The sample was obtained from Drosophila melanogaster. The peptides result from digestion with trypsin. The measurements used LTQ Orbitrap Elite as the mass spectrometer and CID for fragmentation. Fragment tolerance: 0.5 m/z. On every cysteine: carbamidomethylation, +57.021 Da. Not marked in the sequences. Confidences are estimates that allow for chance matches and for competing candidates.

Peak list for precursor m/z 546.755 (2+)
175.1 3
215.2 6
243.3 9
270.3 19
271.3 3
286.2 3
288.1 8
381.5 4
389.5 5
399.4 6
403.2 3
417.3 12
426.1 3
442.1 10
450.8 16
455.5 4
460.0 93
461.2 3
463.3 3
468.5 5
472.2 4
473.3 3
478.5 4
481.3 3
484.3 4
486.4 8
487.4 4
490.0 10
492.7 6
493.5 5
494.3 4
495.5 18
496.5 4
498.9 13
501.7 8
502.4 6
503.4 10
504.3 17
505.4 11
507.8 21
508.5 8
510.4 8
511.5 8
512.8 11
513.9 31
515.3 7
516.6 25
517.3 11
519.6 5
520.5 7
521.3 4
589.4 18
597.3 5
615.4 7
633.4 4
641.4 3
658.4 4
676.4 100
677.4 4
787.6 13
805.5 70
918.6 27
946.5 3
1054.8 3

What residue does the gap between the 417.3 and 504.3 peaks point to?
Gap: 87.0 | Match: serine (S) | Residue mass: 87.0

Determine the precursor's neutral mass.
Take the m/z, subtract 1.00728, multiply what remains by 2, and you get 1091.495 Da.

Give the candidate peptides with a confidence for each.
SSIESEPSEK (99%)

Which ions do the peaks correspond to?
  676.4 y6
  460.0 y8++
  805.5 y7
  918.6 y8
  270.3 b3-H2O
  589.4 y5
  504.3 b5
  417.3 b4
  503.4 y9++
  486.4 b5-H2O
  615.4 b6-H2O
  399.4 b4-H2O
  677.4 y6 isotope
  633.4 b6
  658.4 y6-H2O
  946.5 b9
  175.1 b2

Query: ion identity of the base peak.
m/z 676.4 represents y6, namely the last 6 residues (SEPSEK), charge 1+.